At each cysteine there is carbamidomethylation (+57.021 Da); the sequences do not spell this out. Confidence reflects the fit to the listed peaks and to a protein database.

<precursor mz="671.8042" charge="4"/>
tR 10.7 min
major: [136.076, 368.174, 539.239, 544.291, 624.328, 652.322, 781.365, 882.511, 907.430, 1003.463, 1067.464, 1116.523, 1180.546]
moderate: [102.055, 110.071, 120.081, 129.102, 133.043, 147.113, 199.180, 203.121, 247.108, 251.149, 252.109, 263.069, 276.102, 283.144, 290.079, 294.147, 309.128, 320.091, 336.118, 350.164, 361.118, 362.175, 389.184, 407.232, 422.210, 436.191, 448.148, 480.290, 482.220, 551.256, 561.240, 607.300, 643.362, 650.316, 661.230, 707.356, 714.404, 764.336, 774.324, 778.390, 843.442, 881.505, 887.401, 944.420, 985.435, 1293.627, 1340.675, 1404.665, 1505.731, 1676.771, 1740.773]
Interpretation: MVHNGIEYGDM(+15.99)QLICEAYHLM(+15.99)K
Assignment confidence: near certain, 99%
Modifications: oxidation on M11 and oxidation on M21; Chemical formula: C115H178N30O36S4; Intensity explained: 77%; Cleavages seen: 16 of 21; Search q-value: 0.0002; Neutral mass: 2683.188 Da; Order not fixed by the main ion series: M1-H3, G9-Q12
Ions assigned:
Imm-E	102.055
Imm-H	110.071
y_1-18	129.102
Imm-C(cam)	133.043
Imm-Y	136.076
y_1	147.113
a_2	203.121
int. HL	251.149
int. HN	252.109
int. DM(+15.99)	263.069
int. M(+15.99)Q	276.102
int. CE	290.079
y_2	294.147
int. HNG	309.128
int. GDM(+15.99)	320.091
int. YGD	336.118
b_3-18	350.164
int. CEA	361.118
b_3	368.174
int. M(+15.99)QL	389.184
y_3	407.232
int. GDM(+15.99)Q	448.148
y_4-64	480.290
b_4	482.220
b_5	539.239
y_4	544.291
a_6	624.328
b_6	652.322
y_5	707.356
b_7-17	764.336
y_6	778.390
b_7	781.365
y_7	907.430
b_8	944.420
y_8-64	1003.463
y_8	1067.464
y_9	1180.546
y_10	1293.627
y_11-17	1404.665
y_14-64	1676.771
y_14	1740.773

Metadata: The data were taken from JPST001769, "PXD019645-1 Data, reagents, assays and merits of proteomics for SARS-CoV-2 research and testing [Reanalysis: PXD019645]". Protein digestion was performed with trypsin. The data come from Orbitrap Fusion Lumos.